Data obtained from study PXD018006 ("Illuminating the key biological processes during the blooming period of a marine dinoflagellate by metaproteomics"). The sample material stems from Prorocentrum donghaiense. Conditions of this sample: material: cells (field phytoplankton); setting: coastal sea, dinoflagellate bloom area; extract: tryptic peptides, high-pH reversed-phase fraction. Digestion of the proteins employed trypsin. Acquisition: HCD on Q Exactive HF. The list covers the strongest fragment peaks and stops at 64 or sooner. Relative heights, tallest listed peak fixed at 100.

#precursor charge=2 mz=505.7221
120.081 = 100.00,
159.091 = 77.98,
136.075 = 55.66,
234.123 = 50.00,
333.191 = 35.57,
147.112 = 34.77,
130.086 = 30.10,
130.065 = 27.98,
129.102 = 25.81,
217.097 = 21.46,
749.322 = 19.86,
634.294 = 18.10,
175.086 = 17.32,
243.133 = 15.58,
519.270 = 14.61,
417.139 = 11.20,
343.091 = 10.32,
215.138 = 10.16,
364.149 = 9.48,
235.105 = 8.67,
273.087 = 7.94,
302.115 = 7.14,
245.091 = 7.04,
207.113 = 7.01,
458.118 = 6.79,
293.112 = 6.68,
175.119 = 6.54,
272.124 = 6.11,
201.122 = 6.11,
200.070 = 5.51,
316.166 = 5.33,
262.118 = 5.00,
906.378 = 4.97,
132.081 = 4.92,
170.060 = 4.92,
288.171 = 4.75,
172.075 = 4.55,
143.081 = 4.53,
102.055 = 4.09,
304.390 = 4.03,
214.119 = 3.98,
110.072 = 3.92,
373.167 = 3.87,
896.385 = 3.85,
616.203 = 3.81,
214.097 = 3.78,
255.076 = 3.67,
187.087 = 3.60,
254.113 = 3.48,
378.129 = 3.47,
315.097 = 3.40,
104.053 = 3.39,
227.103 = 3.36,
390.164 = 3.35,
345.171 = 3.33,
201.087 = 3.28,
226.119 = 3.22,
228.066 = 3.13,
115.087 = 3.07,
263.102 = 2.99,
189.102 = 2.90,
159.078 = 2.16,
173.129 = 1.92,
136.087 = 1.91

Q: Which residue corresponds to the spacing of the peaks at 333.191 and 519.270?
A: The match is tryptophan (W): gap 186.079, residue mass 186.079.

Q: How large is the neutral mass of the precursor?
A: Neutral mass = 2 × (m/z − 1.00728) = 1009.430 Da.

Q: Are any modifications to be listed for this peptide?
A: The answer is no.

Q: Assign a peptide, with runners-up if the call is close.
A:
#1 NFDDWWK | 0.99

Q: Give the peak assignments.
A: 147.112 y1 | 333.191 y2 | 519.270 y3 | 634.294 y4 | 749.322 y5 | 896.385 y6 | 262.118 b2 | 129.102 y1-H2O | 130.086 y1-NH3 | 316.166 y2-NH3 | 245.091 b2-NH3 | 234.123 a2 | 235.105 internal-FD-CO | 263.102 internal-FD | 302.115 internal-DW | 345.171 internal-WW-CO | 373.167 internal-WW | 378.129 internal-FDD | 417.139 internal-DDW | 120.081 F immonium | 159.091 W immonium

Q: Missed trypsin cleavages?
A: There are none.